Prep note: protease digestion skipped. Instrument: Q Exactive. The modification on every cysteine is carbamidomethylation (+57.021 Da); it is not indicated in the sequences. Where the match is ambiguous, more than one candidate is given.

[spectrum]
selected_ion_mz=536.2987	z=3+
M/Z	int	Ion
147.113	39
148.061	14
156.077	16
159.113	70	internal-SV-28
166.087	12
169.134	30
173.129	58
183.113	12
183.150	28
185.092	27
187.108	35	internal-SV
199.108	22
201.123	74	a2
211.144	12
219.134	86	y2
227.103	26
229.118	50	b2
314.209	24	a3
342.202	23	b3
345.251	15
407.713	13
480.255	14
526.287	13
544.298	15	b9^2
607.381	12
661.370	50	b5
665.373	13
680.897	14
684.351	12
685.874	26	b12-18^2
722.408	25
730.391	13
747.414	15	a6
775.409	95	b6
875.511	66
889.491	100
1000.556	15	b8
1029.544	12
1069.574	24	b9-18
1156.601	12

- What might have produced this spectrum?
  LDLYRNPKSVTTSL 0.99